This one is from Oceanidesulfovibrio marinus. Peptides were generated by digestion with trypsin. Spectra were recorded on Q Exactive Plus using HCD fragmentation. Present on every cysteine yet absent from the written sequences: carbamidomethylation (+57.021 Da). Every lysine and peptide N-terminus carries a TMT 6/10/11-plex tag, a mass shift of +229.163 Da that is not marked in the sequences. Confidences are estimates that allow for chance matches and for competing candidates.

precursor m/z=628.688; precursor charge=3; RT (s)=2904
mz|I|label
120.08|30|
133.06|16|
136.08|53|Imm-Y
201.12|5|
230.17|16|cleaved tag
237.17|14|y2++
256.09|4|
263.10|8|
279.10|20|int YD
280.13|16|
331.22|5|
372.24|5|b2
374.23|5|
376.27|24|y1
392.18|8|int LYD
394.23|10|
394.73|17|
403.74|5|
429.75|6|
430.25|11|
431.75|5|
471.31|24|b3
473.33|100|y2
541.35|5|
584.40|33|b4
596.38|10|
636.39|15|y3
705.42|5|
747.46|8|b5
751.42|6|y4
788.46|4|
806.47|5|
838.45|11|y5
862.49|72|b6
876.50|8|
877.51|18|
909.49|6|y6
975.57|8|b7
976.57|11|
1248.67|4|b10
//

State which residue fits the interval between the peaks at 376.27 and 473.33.
The interval measures 97.06 and matches proline (P), residue mass 97.05.

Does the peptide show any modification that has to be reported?
No, none to report.

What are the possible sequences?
{"AAVLYDIASDYPK": "firm, 99%"}

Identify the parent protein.
ABC transporter substrate-binding protein (DQK91_13695, A0A6P1ZF97), residues 166 to 178.